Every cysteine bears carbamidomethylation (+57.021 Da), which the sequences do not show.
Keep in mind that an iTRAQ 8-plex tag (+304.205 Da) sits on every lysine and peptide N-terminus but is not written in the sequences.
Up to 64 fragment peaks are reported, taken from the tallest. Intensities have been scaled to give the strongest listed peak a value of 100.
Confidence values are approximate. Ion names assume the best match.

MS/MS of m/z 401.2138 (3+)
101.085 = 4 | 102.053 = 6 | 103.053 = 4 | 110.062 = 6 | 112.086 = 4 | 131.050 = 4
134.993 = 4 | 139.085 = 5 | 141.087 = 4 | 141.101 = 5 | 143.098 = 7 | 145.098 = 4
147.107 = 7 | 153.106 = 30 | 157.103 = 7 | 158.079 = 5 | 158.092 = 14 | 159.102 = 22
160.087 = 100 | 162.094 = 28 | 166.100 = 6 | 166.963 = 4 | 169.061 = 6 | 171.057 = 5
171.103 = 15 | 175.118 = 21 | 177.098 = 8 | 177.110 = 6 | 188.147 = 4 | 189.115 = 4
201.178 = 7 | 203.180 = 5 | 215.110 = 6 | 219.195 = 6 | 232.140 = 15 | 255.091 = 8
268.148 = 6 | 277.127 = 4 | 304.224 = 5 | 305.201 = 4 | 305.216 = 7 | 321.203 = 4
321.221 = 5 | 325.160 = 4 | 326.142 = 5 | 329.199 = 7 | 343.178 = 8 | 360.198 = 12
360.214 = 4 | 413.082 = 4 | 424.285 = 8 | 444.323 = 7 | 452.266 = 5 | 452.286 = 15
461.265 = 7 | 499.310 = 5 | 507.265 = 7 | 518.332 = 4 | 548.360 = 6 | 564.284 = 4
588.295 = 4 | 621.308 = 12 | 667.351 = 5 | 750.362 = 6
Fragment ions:
y1 175.118
y2 232.140
y3 360.198
y4 507.265
y5 564.284
y6 621.308
y1-NH3 158.092
a1 424.285
immonium R-NH3 112.086
Best match: FEGGFQGR
Reliability: 0.99
PTMs: only the fixed ones; Chemical formula: C47[13C]7H80N15[15N]O15; Mass error: +0.1 ppm; Share of listed intensity explained: 17%; Bond coverage: 6 of 7; Source protein: Protein farnesyltransferase subunit beta (Fntb, Q8K2I1); Location: 284-291; Species: Mus musculus; Precursor neutral mass: 1200.620 Da

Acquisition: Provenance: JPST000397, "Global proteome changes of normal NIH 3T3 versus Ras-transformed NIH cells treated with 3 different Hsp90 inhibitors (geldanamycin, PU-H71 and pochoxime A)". Source organism: Mus musculus. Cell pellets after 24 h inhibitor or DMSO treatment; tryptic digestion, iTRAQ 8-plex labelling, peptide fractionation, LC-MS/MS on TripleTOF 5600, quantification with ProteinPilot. Experimental condition: material: cultured fibroblast cells; time: 24 h treatment; medium: DMEM with 10% fetal bovine serum; mixed in run: normal NIH-3T3 and Ras-transformed NIH-3T3 cells treated with vehicle (DMSO), geldanamycin, PU-H71 or pochoxime A. Digestion of the proteins employed trypsin. The experiment used TripleTOF 5600 as its mass spectrometer.